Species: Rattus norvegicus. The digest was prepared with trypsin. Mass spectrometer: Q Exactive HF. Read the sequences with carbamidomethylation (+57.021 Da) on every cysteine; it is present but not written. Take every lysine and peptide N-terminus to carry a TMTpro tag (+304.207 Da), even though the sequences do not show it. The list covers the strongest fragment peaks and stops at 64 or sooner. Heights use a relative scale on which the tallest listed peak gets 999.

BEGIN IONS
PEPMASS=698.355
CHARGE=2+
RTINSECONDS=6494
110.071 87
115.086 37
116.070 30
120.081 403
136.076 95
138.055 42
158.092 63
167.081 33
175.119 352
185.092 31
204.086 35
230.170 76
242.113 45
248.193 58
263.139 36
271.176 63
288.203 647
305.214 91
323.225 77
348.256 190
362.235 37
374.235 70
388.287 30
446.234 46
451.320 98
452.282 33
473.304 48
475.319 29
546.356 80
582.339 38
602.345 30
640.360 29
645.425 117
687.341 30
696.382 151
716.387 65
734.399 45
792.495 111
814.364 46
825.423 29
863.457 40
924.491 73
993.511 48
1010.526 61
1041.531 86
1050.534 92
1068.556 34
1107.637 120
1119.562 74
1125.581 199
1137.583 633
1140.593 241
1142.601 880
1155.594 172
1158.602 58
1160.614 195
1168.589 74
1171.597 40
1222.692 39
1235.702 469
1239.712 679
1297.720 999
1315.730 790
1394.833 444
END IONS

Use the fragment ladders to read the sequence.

The precursor, m/z 698.355 with charge state 2+, has neutral mass 1394.695 Da.

y series read C-terminus first; origin at water plus a proton (19.018):
y1 175.119: +156.101 = R
y2 288.203: +113.084 = L/I
y4 582.339: +294.136 = tentatively F + F
y5 696.382: +114.043 = N
y6 825.423: +129.041 = E
y7 924.491: +99.068 = V
From: last y ion; to: whole peptide (MH+); difference: 471.21 = S(+79.97) with the terminal +304.21

Sequence with mass gaps: S[Phospho]VEN<294.136>LR. Read L as L or I.

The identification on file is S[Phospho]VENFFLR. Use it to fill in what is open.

294.136 Da is FF, whose residues add up to 294.137.
Total: 1394.692 Da calculated, 1394.695 Da from the precursor.

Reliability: very strong
Labelled peaks: 120.08 is immonium F, 158.09 is y1-NH3, 175.12 is y1, 271.18 is y2-NH3, 288.20 is y2, 305.21 is tag ion, 473.30 is b2-H3PO4, 582.34 is y4, 602.35 is b3-H3PO4, 696.38 is y5, 716.39 is b4-H3PO4, 814.36 is b4, 825.42 is y6, 863.46 is b5-H3PO4, 924.49 is y7, 1010.53 is b6-H3PO4
Further peaks fit a co-eluting peptide: GLAVFISDIR (2+, m/z 697.92): 475.32 is b2, 546.36 is b3, 645.43 is b4, 792.50 is b5, 1107.64 is b8